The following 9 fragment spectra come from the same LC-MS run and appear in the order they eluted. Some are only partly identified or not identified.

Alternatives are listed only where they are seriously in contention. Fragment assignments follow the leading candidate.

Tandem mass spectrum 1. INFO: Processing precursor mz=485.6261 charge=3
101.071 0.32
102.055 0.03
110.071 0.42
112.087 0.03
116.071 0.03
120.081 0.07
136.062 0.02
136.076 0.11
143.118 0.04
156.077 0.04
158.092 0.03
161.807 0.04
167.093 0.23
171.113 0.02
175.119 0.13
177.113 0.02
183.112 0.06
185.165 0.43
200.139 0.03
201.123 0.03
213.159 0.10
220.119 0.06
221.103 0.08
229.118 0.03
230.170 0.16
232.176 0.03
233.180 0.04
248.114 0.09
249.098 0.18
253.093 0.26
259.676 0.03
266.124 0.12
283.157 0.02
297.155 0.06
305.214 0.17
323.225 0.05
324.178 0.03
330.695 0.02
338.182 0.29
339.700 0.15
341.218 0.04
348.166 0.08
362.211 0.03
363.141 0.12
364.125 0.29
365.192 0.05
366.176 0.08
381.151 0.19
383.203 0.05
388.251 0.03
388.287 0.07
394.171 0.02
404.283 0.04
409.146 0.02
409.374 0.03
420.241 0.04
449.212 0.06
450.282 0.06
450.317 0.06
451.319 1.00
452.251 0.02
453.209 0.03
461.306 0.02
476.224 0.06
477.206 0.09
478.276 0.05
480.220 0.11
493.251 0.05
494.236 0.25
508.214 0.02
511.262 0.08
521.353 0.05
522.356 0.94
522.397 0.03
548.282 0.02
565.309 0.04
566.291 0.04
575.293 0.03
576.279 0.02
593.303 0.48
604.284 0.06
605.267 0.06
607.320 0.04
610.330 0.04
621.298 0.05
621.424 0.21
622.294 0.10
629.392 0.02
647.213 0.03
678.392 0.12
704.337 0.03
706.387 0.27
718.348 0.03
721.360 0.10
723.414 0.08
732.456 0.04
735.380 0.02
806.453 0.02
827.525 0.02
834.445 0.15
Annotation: {"y1 +K[+304.2071]": 451.319, "y2 +A": 522.356, "y3 +V": 621.424, "b2 +LV": 213.159, "b3 +Q": 341.218, "b4 +H": 478.276, "b5 +D": 593.303, "b5++": 297.155, "b6 +L": 706.387, "b7 +Q": 834.445, "y4-NH3": 732.456, "b5-H2O": 575.293, "b5-NH3": 576.279, "a2": 185.165, "a4": 450.282, "a5": 565.309, "a6": 678.392, "a7": 806.453, "int VA-CO": 143.118, "int VA": 171.113, "int DL-CO": 201.123, "int DL": 229.118, "int HD": 253.093, "int QH": 266.124, "int VQH": 365.192, "int HDL": 366.176, "int QHD": 381.151, "int VQHD": 480.220, "int QHDL": 494.236, "immonium Q": 101.071, "immonium H": 110.071, "tag ion": 305.214}
Putative peptide: LVQHDLQVAK[+304.2071] [99%]
Mods: a TMTpro tag on K10
Chemical formula: C59[13C]7H112N16[15N]2O18
Matched intensity: 59%
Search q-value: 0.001
Species: Homo sapiens

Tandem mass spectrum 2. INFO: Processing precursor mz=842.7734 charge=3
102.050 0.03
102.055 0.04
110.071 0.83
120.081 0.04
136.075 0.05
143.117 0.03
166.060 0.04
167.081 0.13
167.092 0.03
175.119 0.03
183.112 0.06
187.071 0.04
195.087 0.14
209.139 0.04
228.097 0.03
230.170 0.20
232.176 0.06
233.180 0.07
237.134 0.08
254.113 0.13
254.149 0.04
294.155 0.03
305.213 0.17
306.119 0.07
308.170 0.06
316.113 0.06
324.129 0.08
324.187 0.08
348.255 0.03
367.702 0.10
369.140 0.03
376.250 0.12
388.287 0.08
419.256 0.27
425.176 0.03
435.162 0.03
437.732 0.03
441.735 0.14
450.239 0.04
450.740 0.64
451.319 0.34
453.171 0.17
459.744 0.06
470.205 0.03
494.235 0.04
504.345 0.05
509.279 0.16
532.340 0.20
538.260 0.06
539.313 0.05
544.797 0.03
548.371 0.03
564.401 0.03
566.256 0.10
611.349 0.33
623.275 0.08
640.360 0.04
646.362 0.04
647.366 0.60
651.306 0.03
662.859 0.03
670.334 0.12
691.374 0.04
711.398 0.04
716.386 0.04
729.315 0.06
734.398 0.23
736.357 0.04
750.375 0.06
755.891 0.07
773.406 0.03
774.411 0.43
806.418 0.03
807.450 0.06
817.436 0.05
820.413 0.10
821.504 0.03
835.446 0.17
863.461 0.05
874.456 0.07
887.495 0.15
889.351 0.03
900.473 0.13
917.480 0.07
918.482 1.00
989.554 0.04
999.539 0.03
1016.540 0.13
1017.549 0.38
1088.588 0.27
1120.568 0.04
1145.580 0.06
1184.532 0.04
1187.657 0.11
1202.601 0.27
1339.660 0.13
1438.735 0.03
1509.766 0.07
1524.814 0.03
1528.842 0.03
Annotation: {"y1 +K[+304.2071]": 451.319, "y2 +C[+57.0215]": 611.349, "y3 +Y": 774.411, "y4 +I": 887.495, "y5 +E": 1016.540, "y6 +E": 1145.580, "y7 +G": 1202.601, "y8 +H": 1339.660, "y8++": 670.334, "y9 +V": 1438.735, "y10 +A": 1509.766, "b1 +[+304.2071]-N": 419.256, "b2 +L": 532.340, "b3 +D": 647.366, "b4 +S": 734.398, "b5 +T": 835.446, "b6 +T[-18.0106]": 918.482, "b7 +V": 1017.549, "b8 +A": 1088.588, "b9 +V": 1187.657, "b10++ +H": 662.859, "b11++ +G": 691.374, "b12++ +E": 755.891, "b13++ +E": 820.413, "b4-H2O": 716.386, "b5-H2O": 817.436, "b6-H2O": 900.473, "b7-H2O": 999.539, "a2": 504.345, "a5": 807.450, "a7": 989.554, "int HG-CO": 167.092, "int T[-18.0106]V": 183.112, "int GE": 187.071, "int HG": 195.087, "int VH-CO": 209.139, "int VH": 237.134, "int T[-18.0106]VA": 254.149, "int VHG": 294.155, "int HGE-H2O": 306.119, "int AVH": 308.170, "int GEE": 316.113, "int HGE": 324.129, "int HGEE": 453.171, "immonium E": 102.055, "immonium H": 110.071, "immonium Y": 136.075, "tag ion": 305.213}
Putative peptide: [+304.2071]-NLDSTT[-18.0106]VAVHGEEIYC[+57.0215]K[+304.2071] [85%] / something else [15%]
Mods: a TMTpro tag on the N-terminus, dehydration on T6, carbamidomethylation on C16 and a TMTpro tag on K17
Chemical formula: C98[13C]14H178N24[15N]4O35S
Matched intensity: 69%
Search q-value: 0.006
Species: Homo sapiens

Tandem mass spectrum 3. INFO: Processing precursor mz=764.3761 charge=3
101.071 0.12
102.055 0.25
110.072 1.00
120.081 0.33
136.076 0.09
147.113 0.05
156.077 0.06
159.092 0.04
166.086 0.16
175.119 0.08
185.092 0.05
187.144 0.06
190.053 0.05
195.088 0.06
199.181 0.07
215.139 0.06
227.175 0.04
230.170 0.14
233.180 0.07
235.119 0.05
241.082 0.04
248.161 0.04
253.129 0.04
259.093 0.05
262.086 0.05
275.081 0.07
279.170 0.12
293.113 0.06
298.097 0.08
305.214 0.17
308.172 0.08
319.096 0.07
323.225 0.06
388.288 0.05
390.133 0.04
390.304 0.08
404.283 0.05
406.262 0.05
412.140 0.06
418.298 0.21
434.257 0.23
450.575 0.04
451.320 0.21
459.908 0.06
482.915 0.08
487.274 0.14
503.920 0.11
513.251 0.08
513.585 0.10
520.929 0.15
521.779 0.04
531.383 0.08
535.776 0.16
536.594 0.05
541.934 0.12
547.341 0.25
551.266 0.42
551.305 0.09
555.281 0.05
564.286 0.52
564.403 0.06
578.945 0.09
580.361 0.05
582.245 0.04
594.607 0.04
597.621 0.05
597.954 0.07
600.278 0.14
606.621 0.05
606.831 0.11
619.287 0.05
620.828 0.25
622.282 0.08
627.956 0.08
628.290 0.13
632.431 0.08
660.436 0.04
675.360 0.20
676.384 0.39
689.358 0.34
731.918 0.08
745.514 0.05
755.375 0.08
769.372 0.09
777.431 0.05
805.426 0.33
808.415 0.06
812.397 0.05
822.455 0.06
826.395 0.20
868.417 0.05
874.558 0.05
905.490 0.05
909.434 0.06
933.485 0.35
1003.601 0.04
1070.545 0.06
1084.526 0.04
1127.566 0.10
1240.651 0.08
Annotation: {"y1 +F": 166.086, "y2 +L": 279.170, "b1 +[+304.2071]-E": 434.257, "b2 +L": 547.341, "b3 +E": 676.384, "b4 +E": 805.426, "b5 +Q": 933.485, "b6 +H": 1070.545, "b6++": 535.776, "b7 +G": 1127.566, "b7++": 564.286, "b8 +I": 1240.651, "b8++": 620.828, "b9++ +H": 689.358, "b10++ +C[+57.0215]": 769.372, "b11++ +N": 826.395, "b7-H2O++": 555.281, "a1": 406.262, "a4": 777.431, "a5": 905.490, "int TL-CO": 187.144, "int HG": 195.088, "int LL-CO": 199.181, "int TL": 215.139, "int LL": 227.175, "int EE-H2O": 241.082, "int EE": 259.093, "int NM[+15.9949]": 262.086, "int C[+57.0215]N": 275.081, "int HC[+57.0215]": 298.097, "int HGI": 308.172, "int HC[+57.0215]N": 412.140, "immonium Q": 101.071, "immonium E": 102.055, "immonium H": 110.072, "immonium F": 120.081, "tag ion": 305.214}
Putative peptide: [+304.2071]-ELEEQHGIHC[+57.0215]NM[+15.9949]TLLF [99%]
Mods: a TMTpro tag on the N-terminus, carbamidomethylation on C10 and oxidation on M12
Chemical formula: C93[13C]7H156N24[15N]2O31S2
Matched intensity: 56%
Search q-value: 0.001
Species: Homo sapiens

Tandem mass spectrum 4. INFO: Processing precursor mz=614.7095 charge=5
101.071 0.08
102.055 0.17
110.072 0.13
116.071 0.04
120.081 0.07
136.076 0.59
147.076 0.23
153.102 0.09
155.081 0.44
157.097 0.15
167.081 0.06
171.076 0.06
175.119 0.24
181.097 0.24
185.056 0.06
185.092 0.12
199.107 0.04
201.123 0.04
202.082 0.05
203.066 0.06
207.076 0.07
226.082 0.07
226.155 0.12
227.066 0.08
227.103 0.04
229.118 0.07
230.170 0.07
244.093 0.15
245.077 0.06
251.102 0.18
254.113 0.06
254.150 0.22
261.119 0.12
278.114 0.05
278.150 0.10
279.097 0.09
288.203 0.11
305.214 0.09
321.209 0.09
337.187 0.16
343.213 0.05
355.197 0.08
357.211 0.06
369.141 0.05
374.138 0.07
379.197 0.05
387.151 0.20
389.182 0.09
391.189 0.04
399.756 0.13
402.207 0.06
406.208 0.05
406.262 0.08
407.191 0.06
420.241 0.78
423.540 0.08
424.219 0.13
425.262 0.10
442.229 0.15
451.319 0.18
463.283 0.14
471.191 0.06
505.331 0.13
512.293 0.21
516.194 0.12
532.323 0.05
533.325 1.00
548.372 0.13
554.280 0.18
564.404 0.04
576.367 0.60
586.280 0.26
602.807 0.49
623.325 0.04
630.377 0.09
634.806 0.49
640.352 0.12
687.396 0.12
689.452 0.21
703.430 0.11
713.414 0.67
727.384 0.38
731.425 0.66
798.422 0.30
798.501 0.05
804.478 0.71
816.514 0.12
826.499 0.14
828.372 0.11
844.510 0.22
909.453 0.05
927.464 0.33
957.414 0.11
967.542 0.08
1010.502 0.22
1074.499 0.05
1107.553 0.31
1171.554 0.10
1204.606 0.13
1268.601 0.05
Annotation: {"y1 +R": 175.119, "y2 +L": 288.203, "y3 +H": 425.262, "y4 +S": 512.293, "y5 +Q": 640.352, "y6 +S": 727.384, "y7 +A": 798.422, "y8 +E": 927.464, "y9 +M[+15.9949]": 1074.499, "y10 +P": 1171.554, "y10++": 586.280, "y10+++": 391.189, "y11 +P": 1268.601, "y11++": 634.806, "y11+++": 423.540, "b1 +[+304.2071]-D": 420.241, "b2 +L": 533.325, "b3 +P": 630.377, "b4 +T": 731.425, "b5 +I": 844.510, "y5-NH3": 623.325, "y8-H2O": 909.453, "y9-CH4SO": 1010.502, "y10-CH4SO": 1107.553, "y10-CH4SO++": 554.280, "y11-CH4SO": 1204.606, "y11-CH4SO++": 602.807, "b4-H2O": 713.414, "b5-H2O": 826.499, "a2": 505.331, "a4": 703.430, "a5": 816.514, "int PG": 155.081, "int GV": 157.097, "int SP-H2O": 167.081, "int PT-H2O": 181.097, "int SD-H2O": 185.056, "int SP": 185.092, "int PT": 199.107, "int VT": 201.123, "int SD": 203.066, "int DE-H2O": 227.066, "int EP": 227.103, "int DE": 245.077, "int PGV": 254.150, "int PGVT": 355.197, "int PM[+15.9949]E": 374.138, "int PSSD": 387.151, "int PGVTS": 442.229, "int EPPM[+15.9949]": 471.191, "int PSSDE": 516.194, "immonium Q": 101.071, "immonium E": 102.055, "immonium H": 110.072, "tag ion": 305.214}
Putative peptide: [+304.2071]-DLPTIPGVTSPSSDEPPM[+15.9949]EASQSHLR via the M+1 peak [99%]
Mods: a TMTpro tag on the N-terminus and oxidation on M18
Chemical formula: C124[13C]7H211N33[15N]2O47S
Matched intensity: 65%
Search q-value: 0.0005
Species: Homo sapiens

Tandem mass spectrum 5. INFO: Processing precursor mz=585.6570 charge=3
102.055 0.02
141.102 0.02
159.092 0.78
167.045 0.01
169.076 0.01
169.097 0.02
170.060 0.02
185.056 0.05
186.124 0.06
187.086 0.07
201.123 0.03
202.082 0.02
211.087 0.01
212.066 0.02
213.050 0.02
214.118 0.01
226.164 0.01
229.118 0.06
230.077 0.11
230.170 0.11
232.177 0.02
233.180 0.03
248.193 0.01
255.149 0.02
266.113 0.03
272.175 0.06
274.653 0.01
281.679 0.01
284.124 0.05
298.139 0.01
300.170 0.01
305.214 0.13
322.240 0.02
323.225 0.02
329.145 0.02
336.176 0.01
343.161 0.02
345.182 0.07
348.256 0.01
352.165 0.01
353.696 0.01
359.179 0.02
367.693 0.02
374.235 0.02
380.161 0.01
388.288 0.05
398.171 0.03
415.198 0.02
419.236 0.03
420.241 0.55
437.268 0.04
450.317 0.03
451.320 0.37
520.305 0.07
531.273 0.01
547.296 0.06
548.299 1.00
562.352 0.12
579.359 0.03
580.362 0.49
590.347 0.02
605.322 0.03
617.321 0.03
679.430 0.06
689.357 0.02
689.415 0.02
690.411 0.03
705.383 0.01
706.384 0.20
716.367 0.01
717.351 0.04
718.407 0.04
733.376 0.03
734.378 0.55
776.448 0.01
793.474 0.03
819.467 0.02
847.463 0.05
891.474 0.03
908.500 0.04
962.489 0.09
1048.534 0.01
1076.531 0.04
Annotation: {"y1 +K[+304.2071]": 451.320, "y1++": 226.164, "y2 +E": 580.362, "y3 +V": 679.430, "y4 +N": 793.474, "y5 +D": 908.500, "b1 +[+304.2071]-N[+0.9840]": 420.241, "b2 +Q": 548.299, "b3 +W": 734.378, "b4 +I": 847.463, "b5 +D": 962.489, "b6 +N": 1076.531, "y2-H2O": 562.352, "y2-H2O++": 281.679, "y4-NH3": 776.448, "y5-NH3": 891.474, "b2-NH3": 531.273, "b3-H2O": 716.367, "b3-NH3": 717.351, "a2": 520.305, "a3": 706.384, "a4": 819.467, "a6": 1048.534, "int NV-CO": 186.124, "int ID-CO": 201.123, "int DN-CO": 202.082, "int NV": 214.118, "int ID": 229.118, "int DN": 230.077, "int WI-CO": 272.175, "int WI": 300.170, "int DNV": 329.145, "int IDN": 343.161, "int WID": 415.198, "immonium E": 102.055, "immonium W": 159.092, "tag ion": 305.214}
Putative peptide: [+304.2071]-N[+0.9840]QWIDNVEK[+304.2071] [99%]
Mods: a TMTpro tag on the N-terminus, deamidation on N1 and a TMTpro tag on K9
Chemical formula: C66[13C]14H125N15[15N]4O24
Matched intensity: 80%
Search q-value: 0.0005
Species: Homo sapiens

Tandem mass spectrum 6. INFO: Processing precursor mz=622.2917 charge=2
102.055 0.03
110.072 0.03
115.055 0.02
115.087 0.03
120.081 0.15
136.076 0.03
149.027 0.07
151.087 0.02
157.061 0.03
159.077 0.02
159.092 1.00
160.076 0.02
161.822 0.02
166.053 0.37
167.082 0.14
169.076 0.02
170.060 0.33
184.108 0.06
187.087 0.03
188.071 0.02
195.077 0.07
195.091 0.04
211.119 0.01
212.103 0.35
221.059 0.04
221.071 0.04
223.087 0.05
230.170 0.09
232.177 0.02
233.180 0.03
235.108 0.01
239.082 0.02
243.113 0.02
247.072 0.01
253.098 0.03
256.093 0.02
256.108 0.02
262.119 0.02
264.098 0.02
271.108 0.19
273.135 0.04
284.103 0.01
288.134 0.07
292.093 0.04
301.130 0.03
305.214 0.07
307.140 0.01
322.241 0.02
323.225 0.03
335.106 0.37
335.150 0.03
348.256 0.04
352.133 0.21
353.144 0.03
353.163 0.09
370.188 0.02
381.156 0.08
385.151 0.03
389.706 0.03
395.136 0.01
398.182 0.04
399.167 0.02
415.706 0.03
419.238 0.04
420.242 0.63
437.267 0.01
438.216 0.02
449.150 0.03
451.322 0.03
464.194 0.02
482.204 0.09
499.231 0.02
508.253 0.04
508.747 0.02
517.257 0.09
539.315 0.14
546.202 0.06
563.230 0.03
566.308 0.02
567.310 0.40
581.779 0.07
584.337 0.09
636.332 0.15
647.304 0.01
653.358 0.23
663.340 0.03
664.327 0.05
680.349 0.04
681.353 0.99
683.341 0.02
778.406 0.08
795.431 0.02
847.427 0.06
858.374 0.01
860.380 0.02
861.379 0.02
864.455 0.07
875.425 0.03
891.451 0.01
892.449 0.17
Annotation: {"y1 +M[+15.9949]": 166.053, "y2 +W": 352.133, "y4 +PN": 563.230, "b1 +[+304.2071]-D": 420.242, "b2 +F": 567.310, "b3 +N": 681.353, "b4 +P": 778.406, "b5 +N": 892.449, "y1-CH4SO": 102.055, "y2-CH4SO": 288.134, "y3-NH3": 449.150, "y4-CH4SO": 499.231, "y4-NH3": 546.202, "b3-H2O": 663.340, "b3-NH3": 664.327, "b5-NH3": 875.425, "a2": 539.315, "a3": 653.358, "a5": 864.455, "int NP-CO": 184.108, "int NP": 212.103, "int FN": 262.119, "int NW-CO": 273.135, "int NW": 301.130, "int PNW": 398.182, "immonium F": 120.081, "immonium W": 159.092, "tag ion": 305.214}
Putative peptide: [+304.2071]-DFNPNWM[+15.9949] [99%]
Mods: a TMTpro tag on the N-terminus and oxidation on M7
Chemical formula: C50[13C]7H79N11[15N]2O16S
Matched intensity: 62%
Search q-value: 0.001
Species: Homo sapiens

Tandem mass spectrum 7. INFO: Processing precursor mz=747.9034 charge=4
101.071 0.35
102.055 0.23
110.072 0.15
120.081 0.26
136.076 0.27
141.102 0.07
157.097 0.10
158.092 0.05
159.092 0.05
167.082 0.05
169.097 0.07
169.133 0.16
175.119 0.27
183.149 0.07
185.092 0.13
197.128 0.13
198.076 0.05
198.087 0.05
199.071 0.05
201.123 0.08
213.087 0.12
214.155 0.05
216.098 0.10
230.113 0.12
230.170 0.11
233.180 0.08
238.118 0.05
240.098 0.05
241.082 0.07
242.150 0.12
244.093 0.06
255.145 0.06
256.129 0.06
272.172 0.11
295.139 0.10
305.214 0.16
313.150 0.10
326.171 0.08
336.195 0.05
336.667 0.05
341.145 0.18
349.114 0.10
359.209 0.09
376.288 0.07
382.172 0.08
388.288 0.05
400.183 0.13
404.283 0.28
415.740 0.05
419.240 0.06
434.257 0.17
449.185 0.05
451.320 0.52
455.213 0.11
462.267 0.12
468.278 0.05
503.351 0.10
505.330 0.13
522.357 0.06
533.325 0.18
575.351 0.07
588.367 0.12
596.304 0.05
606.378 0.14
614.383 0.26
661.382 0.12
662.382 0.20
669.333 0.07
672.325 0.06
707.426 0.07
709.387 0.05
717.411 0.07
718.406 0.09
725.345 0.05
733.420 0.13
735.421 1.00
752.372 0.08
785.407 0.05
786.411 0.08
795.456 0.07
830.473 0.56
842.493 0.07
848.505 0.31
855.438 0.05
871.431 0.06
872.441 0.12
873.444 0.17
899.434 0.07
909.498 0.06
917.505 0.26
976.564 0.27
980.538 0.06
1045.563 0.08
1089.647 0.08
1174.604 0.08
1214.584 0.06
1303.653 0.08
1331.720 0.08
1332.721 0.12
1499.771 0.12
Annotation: {"y1 +R": 175.119, "y4 +SSL": 462.267, "y5 +L": 575.351, "y6 +S": 662.382, "y7 +A": 733.420, "y8 +P": 830.473, "y8++": 415.740, "y9 +S": 917.505, "y10 +Q": 1045.563, "y11 +E": 1174.604, "y12 +E": 1303.653, "y14 +PV": 1499.771, "b1 +[+304.2071]-V": 404.283, "b2 +T": 505.330, "b3 +T": 606.378, "b4 +E": 735.421, "b5 +I": 848.505, "b6 +Q": 976.564, "b7 +L": 1089.647, "y1-NH3": 158.092, "b3-H2O": 588.367, "b4-H2O": 717.411, "a1": 376.288, "a4": 707.426, "int SPA-H2O": 238.118, "int SPA": 256.129, "int PSQ-H2O": 295.139, "int PSQ": 313.150, "int PVE": 326.171, "int PSQS": 400.183, "int PVEE": 455.213, "int PSQSPV": 596.304, "immonium Q": 101.071, "immonium E": 102.055, "tag ion": 305.214}
Putative peptide: [+304.2071]-VTTEIQLPSQSPVEEQSPASLSSLR via the M+1 peak [99%]
Mods: a TMTpro tag on the N-terminus
Chemical formula: C122[13C]7H216N32[15N]2O46
Matched intensity: 48%
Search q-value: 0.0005
Species: Homo sapiens

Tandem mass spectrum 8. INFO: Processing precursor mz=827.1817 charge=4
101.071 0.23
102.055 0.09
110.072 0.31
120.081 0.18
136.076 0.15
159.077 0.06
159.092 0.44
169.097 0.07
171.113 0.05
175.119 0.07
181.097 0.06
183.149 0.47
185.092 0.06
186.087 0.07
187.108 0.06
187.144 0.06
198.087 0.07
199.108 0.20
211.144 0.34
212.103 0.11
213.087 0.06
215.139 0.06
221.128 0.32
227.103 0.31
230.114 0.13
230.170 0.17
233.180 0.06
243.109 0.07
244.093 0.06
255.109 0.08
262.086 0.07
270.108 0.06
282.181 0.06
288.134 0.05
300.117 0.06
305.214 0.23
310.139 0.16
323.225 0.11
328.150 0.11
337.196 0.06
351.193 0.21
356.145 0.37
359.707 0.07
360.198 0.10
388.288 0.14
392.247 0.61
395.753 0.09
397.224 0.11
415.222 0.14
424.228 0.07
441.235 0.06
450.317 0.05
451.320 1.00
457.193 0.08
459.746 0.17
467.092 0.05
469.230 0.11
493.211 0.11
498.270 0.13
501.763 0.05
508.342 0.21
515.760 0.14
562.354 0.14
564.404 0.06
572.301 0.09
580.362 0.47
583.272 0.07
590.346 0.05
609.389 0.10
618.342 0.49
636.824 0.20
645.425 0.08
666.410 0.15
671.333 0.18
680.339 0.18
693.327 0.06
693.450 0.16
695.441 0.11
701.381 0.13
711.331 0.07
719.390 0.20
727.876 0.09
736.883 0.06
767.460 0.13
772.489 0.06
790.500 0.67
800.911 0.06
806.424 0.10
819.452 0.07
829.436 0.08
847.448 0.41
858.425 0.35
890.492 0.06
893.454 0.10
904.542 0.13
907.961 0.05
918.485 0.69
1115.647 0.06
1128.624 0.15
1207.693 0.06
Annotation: {"y1 +K[+304.2071]": 451.320, "y2 +E": 580.362, "y3 +L": 693.450, "y4 +P": 790.500, "y4++": 395.753, "y5 +N": 904.542, "b1 +[+304.2071]-S": 392.247, "b3 +PE": 618.342, "b4 +T": 719.390, "b5 +Q": 847.448, "b6 +A": 918.485, "b8 +PL": 1128.624, "y2-H2O": 562.354, "y4-H2O": 772.489, "b4-H2O": 701.381, "b5-H2O": 829.436, "a3": 590.346, "a5": 819.452, "a6": 890.492, "int APL": 282.181, "int PET-H2O": 310.139, "int PET": 328.150, "int PEE": 356.145, "int PLW": 397.224, "int TPEE": 457.193, "int PEEI": 469.230, "int PLWT": 498.270, "int PEEIN": 583.272, "int PEEINQ": 711.331, "immonium Q": 101.071, "immonium E": 102.055, "immonium W": 159.092, "tag ion": 305.214}
Putative peptide: [+304.2071]-SPETQAPLWTPEEINQGAM[+15.9949]NPLEK[+304.2071] via the M+1 peak [85%] / something else [15%]
Mods: a TMTpro tag on the N-terminus, oxidation on M19 and a TMTpro tag on K24
Chemical formula: C133[13C]14H232N32[15N]4O47S
Matched intensity: 50%
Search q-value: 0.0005
Species: Homo sapiens

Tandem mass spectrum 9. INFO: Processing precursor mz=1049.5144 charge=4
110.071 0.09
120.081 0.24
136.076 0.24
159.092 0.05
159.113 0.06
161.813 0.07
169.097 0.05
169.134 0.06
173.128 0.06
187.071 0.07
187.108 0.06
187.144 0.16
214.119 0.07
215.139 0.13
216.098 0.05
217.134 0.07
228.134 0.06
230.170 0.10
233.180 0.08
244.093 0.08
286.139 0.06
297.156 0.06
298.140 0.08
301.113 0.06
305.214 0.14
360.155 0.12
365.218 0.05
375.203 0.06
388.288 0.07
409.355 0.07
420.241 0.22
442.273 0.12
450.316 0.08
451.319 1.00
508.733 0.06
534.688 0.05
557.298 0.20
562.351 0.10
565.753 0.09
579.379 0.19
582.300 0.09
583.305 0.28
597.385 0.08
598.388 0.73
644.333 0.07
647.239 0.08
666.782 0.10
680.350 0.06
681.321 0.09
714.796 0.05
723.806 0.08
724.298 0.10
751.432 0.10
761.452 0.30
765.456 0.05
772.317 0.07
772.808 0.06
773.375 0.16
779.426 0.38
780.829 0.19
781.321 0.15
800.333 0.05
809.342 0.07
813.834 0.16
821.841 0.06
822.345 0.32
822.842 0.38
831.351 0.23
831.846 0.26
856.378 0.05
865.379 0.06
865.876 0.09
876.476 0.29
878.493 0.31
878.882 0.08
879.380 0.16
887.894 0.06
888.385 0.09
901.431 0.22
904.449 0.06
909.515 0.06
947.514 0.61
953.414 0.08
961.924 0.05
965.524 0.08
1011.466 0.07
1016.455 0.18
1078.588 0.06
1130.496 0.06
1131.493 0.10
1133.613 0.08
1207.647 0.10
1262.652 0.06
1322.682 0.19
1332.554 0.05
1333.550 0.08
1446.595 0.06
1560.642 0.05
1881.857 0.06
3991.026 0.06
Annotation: {"y1 +K[+304.2071]": 451.319, "y2 +F": 598.388, "y3 +Y": 761.452, "y4 +D": 876.476, "y5 +A": 947.514, "y7 +SV": 1133.613, "y8 +E": 1262.652, "b1 +[+304.2071]-H": 442.273, "b2 +D": 557.298, "b3 +S": 644.333, "b4 +E": 773.375, "b5 +Q": 901.431, "b6 +D": 1016.455, "b6++": 508.733, "b7 +N": 1130.496, "b7++": 565.753, "b9 +SD": 1332.554, "b9++": 666.782, "b10 +N": 1446.595, "b10++": 723.806, "b11 +N": 1560.642, "b11++": 780.829, "b12++ +T": 831.351, "b13++ +I": 887.894, "y11-H2O++": 779.426, "b10-H2O++": 714.796, "b11-NH3++": 772.317, "b12-H2O++": 822.345, "b12-NH3++": 822.842, "b13-H2O++": 878.882, "b13-NH3++": 879.380, "int SV-CO": 159.113, "int SV-H2O": 169.097, "int GE": 187.071, "int SV": 187.108, "int TI-CO": 187.144, "int NV": 214.119, "int TI": 215.139, "int NT": 216.098, "int VQ": 228.134, "int QD": 244.093, "int VAD": 286.139, "int GEN": 301.113, "int FVQ": 375.203, "immonium H": 110.071, "immonium F": 120.081, "immonium Y": 136.076, "tag ion": 305.214, "b12++ iso1": 831.846, "b7 iso1": 1131.493, "b9 iso1": 1333.550}
Putative peptide: [+304.2071]-HDSEQDNSDNNTIFVQGLGENVTIESVADYFK[+304.2071] via the M+1 peak [50%] / [+304.2071]-HDSEQDNSDNN[+0.9840]TIFVQGLGENVTIESVADYFK[+304.2071] [15%] / [+304.2071]-HDSEQDNSDNNTIFVQGLGEN[+0.9840]VTIESVADYFK[+304.2071] [5%] / something else [30%]

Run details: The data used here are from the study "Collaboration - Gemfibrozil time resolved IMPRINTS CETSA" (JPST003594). Sample source (organism): Homo sapiens. Sample details: strain: PC3; fraction: 7. Protease for the digest: trypsin. How were the spectra acquired? On Q Exactive, using HCD.